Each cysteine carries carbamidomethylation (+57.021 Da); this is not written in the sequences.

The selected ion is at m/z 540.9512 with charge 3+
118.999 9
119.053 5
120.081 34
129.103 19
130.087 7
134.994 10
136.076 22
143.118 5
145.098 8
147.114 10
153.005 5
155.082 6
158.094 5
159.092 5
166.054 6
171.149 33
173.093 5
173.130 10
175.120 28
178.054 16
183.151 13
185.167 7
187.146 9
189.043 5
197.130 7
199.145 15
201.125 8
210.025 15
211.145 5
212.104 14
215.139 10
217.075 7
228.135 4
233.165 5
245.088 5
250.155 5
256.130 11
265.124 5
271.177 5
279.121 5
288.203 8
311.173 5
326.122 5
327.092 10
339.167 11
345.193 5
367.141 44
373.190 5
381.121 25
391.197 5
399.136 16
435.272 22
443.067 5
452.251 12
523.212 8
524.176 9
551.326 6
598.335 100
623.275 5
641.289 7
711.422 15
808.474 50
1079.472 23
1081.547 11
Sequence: ATTPNVNDPIYFLR
Certainty: 99%
Modified residues: none
Chemical formula: C74H113N19O22
Calculated monoisotopic mass: 1619.8308 Da
Precursor error: +0.6 ppm
Bond coverage: 7 of 13
From protein: Sec sixty-one protein homolog (SSH1, P38353)
Organism: Saccharomyces cerevisiae
Neutral mass: 1619.832 Da
Residues the ladder does not order: A1-T2, T3-D8
Peak labels: 120.081 -> immonium F; 136.076 -> immonium Y; 145.098 -> a2; 155.082 -> b2-H2O; 158.094 -> y1-NH3; 173.093 -> b2; 175.120 -> y1; 256.130 -> b3-H2O; 271.177 -> y2-NH3; 288.203 -> y2; 311.173 -> int. PNV; 435.272 -> y3; 598.335 -> y4; 711.422 -> y5; 808.474 -> y6

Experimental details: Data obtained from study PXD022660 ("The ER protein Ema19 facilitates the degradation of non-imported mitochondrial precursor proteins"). Species in the dataset: Chlamydomonas reinhardtii and Saccharomyces cerevisiae. Sample details: material: cell lysate; medium: full medium with 2% glucose; extract: GFP-Trap co-immunoprecipitation, on-bead tryptic digest. For digestion, trypsin was used. What were the spectra measured on? Q Exactive HF. Where isotope peaks gave a fragment's charge, it was converted to its singly charged m/z.